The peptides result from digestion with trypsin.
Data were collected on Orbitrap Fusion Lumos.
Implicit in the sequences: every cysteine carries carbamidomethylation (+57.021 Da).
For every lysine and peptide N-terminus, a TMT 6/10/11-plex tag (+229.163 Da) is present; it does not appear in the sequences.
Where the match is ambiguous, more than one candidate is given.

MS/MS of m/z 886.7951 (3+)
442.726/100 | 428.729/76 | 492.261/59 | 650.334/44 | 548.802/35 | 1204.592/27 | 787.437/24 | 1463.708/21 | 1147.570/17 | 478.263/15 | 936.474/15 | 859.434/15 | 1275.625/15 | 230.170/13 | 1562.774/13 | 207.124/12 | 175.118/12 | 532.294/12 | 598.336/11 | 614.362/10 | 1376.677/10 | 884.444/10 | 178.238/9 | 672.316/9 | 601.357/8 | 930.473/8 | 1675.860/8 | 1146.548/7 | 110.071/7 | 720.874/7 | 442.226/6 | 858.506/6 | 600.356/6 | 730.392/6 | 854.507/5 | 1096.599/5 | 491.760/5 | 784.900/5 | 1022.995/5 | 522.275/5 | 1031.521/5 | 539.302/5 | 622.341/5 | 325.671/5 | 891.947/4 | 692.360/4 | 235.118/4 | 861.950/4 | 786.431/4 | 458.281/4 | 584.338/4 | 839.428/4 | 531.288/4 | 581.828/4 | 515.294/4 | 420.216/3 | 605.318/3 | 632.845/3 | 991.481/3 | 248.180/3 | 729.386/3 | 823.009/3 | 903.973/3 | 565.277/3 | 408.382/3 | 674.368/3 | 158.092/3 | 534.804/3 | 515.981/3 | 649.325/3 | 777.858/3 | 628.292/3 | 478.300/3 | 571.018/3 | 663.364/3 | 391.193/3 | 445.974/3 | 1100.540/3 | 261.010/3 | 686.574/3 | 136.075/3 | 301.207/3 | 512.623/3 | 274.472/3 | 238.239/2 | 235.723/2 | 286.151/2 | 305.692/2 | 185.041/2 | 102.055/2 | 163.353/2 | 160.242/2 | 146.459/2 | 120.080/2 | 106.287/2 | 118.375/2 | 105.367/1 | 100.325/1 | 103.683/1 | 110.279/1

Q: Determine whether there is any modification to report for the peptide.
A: No, there is none to report.

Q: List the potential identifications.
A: EYQPHVIVSTAGPNPFSTLTDR
ID confidence: 0.99

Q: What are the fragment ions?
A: 102.06 -> immonium E, 110.07 -> immonium H, 120.08 -> immonium F, 136.08 -> immonium Y, 158.09 -> y1-NH3+, 175.12 -> y1+, 207.12 -> internal PH-CO, 230.17 -> whole tag, 235.12 -> internal PH, 391.19 -> y3+, 420.22 -> y7++, 442.73 -> b5++, 492.26 -> b6++, 522.28 -> b2+, 548.80 -> b7++, 598.34 -> b8++, 605.32 -> y5+, 622.34 -> a3+, 632.85 -> b9-H2O++, 650.33 -> b3+, 692.36 -> y6+, 839.43 -> y7+, 861.95 -> b14++, 884.44 -> b5+, 936.47 -> y8+, 1096.60 -> b7+, 1147.57 -> y10+, 1204.59 -> y11+, 1275.63 -> y12+, 1376.68 -> y13+, 1463.71 -> y14+, 1562.77 -> y15+, 1675.86 -> y16+

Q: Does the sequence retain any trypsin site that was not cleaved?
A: No missed cleavages.

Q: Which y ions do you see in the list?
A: y1, y3, y5, y6, y7, y8, y10, y11, y12, y13, y14, y15 and y16.

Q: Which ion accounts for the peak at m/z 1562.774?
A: The peak at m/z 1562.774 belongs to y15+, i.e. the last 15 residues (VSTAGPNPFSTLTDR), charge 1+.

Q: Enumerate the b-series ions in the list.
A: b2, b3, b5, b6, b7, b8 and b14.